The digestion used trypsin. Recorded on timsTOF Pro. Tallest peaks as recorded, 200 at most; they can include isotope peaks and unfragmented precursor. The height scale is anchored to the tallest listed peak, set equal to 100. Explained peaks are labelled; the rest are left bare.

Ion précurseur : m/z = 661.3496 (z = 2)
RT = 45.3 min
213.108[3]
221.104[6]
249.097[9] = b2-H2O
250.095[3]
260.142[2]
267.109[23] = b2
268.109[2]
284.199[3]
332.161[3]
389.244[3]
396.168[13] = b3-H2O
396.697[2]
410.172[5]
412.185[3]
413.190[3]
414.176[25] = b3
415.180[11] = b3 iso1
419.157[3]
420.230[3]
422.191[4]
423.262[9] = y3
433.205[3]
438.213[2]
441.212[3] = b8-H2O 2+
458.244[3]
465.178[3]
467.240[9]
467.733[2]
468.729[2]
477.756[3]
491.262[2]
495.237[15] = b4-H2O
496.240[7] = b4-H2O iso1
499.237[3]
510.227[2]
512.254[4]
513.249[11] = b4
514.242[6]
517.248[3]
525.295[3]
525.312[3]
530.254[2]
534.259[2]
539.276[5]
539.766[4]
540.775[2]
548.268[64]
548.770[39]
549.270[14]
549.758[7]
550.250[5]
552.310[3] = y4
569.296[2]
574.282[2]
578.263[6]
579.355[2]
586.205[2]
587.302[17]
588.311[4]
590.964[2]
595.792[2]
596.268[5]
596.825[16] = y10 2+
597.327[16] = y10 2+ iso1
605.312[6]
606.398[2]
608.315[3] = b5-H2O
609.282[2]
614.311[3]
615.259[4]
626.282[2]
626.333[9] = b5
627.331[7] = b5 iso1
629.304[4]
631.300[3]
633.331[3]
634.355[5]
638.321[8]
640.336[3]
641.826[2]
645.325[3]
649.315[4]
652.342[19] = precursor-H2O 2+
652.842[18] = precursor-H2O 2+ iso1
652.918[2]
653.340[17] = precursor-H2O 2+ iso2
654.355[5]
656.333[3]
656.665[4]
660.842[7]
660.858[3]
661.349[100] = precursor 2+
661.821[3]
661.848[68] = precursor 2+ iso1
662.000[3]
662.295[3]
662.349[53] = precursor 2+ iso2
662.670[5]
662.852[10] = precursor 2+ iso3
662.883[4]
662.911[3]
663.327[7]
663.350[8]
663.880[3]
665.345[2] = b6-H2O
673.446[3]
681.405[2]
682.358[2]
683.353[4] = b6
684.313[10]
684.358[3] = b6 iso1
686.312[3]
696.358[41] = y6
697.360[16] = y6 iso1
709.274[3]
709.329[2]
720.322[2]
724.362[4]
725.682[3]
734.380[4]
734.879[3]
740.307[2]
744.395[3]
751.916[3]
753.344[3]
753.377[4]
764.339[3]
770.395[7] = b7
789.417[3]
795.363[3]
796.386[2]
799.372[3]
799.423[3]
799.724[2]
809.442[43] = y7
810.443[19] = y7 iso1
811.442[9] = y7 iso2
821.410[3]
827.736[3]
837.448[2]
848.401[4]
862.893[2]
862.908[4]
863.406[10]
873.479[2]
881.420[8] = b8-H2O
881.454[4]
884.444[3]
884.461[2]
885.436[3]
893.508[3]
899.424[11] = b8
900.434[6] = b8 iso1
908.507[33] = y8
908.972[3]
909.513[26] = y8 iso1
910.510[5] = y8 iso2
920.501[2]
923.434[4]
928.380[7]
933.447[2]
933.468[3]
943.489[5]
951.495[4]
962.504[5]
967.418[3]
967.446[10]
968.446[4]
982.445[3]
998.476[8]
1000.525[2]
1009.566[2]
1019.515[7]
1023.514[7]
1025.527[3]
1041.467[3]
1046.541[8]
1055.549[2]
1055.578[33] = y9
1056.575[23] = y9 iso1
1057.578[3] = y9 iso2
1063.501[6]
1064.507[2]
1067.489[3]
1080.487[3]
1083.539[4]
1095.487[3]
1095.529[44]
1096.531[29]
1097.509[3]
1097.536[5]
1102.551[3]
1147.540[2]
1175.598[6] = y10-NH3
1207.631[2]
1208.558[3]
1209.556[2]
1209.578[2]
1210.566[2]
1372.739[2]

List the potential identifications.
  EHFVLGSEYLK - 90%